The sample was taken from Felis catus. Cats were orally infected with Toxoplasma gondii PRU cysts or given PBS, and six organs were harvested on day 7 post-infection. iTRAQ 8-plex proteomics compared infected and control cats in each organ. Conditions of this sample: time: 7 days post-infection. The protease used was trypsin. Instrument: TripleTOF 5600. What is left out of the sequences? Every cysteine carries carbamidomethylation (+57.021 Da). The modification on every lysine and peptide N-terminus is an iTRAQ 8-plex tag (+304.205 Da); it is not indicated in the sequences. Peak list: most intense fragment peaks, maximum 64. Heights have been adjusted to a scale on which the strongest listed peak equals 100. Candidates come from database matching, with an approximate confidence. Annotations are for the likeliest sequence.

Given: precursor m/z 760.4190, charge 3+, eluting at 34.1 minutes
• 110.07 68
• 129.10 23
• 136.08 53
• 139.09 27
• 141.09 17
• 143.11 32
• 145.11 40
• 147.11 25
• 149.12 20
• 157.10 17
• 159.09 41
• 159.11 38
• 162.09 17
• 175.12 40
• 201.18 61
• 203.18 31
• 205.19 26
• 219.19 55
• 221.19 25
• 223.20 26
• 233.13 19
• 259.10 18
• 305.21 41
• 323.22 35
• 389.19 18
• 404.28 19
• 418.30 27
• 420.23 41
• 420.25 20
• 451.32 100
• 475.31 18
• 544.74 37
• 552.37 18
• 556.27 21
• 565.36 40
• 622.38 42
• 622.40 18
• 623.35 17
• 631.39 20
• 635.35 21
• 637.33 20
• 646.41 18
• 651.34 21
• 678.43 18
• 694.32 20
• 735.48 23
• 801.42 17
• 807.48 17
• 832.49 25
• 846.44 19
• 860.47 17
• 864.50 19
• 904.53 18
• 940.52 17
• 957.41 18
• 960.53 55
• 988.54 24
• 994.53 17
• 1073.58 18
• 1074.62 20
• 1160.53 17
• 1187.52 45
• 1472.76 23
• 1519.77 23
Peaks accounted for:
451.32: y1 +K
565.36: y2 +N
807.48: y4 +EL
420.23: b1 +D
646.41: b3 +IL
960.53: b7
1472.76: b11
801.42: b12 2+ +E
110.07: Imm-H
Peptide call: DILGEAGLHFDELNK, probability 99%
Elemental formula: C88[13C]14H163N25[15N]2O31 | Monoisotopic mass: 2278.2419 Da | Precursor error: -2.9 ppm | Share of listed intensity explained: 21% | Bond coverage: 7 of 14 | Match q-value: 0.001 | Species: Felis catus